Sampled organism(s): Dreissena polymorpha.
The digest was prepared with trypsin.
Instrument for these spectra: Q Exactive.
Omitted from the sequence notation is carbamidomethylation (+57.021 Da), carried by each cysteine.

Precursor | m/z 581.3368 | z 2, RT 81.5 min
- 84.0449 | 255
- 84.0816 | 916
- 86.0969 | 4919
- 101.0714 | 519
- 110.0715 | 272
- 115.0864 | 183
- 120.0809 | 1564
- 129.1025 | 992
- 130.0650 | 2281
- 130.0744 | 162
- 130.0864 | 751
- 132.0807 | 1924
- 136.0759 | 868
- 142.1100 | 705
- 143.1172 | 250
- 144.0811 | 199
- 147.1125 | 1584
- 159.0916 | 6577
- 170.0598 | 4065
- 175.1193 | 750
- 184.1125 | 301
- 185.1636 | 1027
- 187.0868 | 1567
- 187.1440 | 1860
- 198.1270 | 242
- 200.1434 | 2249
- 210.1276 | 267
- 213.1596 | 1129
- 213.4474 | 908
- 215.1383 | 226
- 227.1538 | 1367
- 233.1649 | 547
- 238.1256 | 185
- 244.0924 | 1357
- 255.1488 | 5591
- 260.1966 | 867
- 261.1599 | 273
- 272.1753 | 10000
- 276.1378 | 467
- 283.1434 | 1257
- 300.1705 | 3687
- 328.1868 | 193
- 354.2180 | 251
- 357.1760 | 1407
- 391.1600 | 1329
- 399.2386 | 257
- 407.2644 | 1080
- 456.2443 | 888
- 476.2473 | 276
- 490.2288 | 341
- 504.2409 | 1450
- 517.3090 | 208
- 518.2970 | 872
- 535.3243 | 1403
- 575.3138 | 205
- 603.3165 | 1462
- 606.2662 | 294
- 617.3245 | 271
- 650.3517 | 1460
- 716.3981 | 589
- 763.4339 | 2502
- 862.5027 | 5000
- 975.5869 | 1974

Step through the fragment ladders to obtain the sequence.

Charge 2+ and m/z 581.3368 put the neutral mass of the precursor at 1160.659 Da.

y series, read from the C-terminus, beginning at water plus a proton (19.018):
y1 147.1125: +128.0947 = K
y2 260.1966: +113.0841 = L/I
y3 407.2644: +147.0678 = F
y4 535.3243: +128.0599 = Q
y5 650.3517: +115.0274 = D
y6 763.4339: +113.0822 = L/I
y7 862.5027: +99.0688 = V
y8 975.5869: +113.0842 = L/I
MH+ - last y ion: 186.08 = W

b series (read from the N-terminus; start 1.007, a proton):
b2 300.1705: +299.1632 = a gap, perhaps L/I + W
b3 399.2386: +99.0681 = V

With a calculated mass of 1160.659 Da, WLVIDQFIK is the matched peptide. The ladders do not distinguish L from I.

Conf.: very high, 99%
Matched peaks: Imm-Q-NH3 84.0449, Imm-K-NH3 84.0816, Imm-L/I 86.0969, Imm-Q 101.0714, Imm-F 120.0809, y1-H2O+ 129.1025, y1-NH3+ 130.0864, y1+ 147.1125, Imm-W 159.0916, internal LV-CO 185.1636, internal LV 213.1596, internal FI-CO 233.1649, internal DQ 244.0924, y2+ 260.1966, internal FI 261.1599, a2+ 272.1753, b2+ 300.1705, internal VID 328.1868, internal IDQ 357.1760, internal DQF 391.1600, b3+ 399.2386, y3+ 407.2644, internal VIDQ 456.2443, internal IDQF 504.2409, y4-H2O+ 517.3090, y4-NH3+ 518.2970, y4+ 535.3243, y5+ 650.3517, y6+ 763.4339, y7+ 862.5027, y8+ 975.5869